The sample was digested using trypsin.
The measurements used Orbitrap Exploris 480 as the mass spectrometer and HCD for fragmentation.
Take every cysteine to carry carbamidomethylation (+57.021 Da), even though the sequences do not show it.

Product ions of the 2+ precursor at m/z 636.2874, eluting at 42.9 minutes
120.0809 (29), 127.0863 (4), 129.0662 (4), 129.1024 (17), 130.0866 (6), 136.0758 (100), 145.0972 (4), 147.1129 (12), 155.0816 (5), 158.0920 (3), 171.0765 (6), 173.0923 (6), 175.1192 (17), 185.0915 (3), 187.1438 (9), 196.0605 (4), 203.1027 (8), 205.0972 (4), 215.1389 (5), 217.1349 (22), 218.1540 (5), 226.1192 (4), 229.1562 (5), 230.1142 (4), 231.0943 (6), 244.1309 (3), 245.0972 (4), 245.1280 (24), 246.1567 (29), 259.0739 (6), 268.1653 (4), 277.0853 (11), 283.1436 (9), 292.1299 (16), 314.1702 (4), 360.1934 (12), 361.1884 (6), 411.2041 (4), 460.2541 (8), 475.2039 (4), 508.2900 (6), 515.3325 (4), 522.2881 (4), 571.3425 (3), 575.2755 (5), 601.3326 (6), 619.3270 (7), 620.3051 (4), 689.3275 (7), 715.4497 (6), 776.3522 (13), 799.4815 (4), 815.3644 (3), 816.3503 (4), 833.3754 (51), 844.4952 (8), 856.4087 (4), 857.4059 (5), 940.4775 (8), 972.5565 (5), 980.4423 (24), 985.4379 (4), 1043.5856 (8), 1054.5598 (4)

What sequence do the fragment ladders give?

The precursor is at m/z 636.2874, its charge is 2+, and its neutral mass is 1270.560 Da.

Starting from water plus a proton (19.018), the y series reads from the C-terminus:
y1 175.1192: +156.1014 = R
y2 246.1567: +71.0375 = A
y3 361.1884: +115.0317 = D
y4 460.2541: +99.0657 = V
y5 575.2755: +115.0214 = D
y6 689.3275: +114.0520 = N
y7 776.3522: +87.0247 = S
y8 833.3754: +57.0232 = G
y9 980.4423: +147.0669 = F
From the end of the y ladder to the whole peptide (MH+): 291.13 = possibly Q + Y

Series: b; read from: N-terminus; start: a proton (1.007):
b(n) 129.0662: +128.0589 = possibly Q, or A + G
b(n) 292.1299: +163.0637 = Y

These singly charged ions give only part of the sequence: (128.0589 Da)YFGSNDVDAR.

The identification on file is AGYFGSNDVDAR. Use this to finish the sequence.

The gap of 128.0589 is AG, calculated 128.059.
The whole peptide comes to 1270.558 Da, against 1270.560 measured.

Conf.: 99%
Peak identities: immonium F = 120.0809; b2 = 129.0662; immonium Y = 136.0758; y1-NH3 = 158.0920; y1 = 175.1192; internal FG = 205.0972; y2 = 246.1567; b3 = 292.1299; y3 = 361.1884; y4 = 460.2541; y5 = 575.2755; y6 = 689.3275; y7 = 776.3522; y8-H2O = 815.3644; y8-NH3 = 816.3503; y8 = 833.3754; y9 = 980.4423